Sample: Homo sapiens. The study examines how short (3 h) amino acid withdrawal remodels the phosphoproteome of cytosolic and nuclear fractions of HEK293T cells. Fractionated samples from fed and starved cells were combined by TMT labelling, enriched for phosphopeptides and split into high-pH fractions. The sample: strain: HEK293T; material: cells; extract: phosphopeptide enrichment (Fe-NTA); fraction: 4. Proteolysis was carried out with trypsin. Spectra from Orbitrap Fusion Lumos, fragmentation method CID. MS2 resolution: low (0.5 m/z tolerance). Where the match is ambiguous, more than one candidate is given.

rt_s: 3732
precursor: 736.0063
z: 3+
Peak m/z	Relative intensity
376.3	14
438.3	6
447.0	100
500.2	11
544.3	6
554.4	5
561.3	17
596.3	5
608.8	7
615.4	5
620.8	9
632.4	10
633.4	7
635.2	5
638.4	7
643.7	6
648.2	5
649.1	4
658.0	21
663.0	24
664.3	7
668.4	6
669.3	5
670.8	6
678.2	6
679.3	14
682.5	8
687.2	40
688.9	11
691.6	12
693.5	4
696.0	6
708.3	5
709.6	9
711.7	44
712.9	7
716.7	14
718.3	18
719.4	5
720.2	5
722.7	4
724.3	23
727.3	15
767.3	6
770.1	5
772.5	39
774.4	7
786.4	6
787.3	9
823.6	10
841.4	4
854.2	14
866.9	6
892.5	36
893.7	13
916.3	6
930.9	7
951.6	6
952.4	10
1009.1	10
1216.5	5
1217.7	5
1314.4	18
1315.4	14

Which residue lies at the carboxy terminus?
K = lysine.

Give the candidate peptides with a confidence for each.
(+42.01)-M(+15.99)NPVYS(+79.97)PGSSGVPYANAK(+229.16)
Est. probability: 95%
Alternatives: none close

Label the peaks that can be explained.
376.3 -> y1, 447.0 -> y6^2, 500.2 -> b4, 544.3 -> y3-17, 561.3 -> y3, 608.8 -> b12-98^2, 615.4 -> y4-17, 632.4 -> y4, 658.0 -> b12^2, 688.9 -> y12^2, 772.5 -> y13^2, 774.4 -> b15-98^2, 823.6 -> b15^2, 854.2 -> y14^2 or y15-98^2, 866.9 -> b17-98^2, 892.5 -> y6, 952.4 -> y16^2, 1009.1 -> y17^2, 1216.5 -> b12-98, 1314.4 -> b12, 1315.4 -> b12 iso1

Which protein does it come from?
Myelin-associated neurite-outgrowth inhibitor (FAM168B, A1KXE4), residues 1 to 18.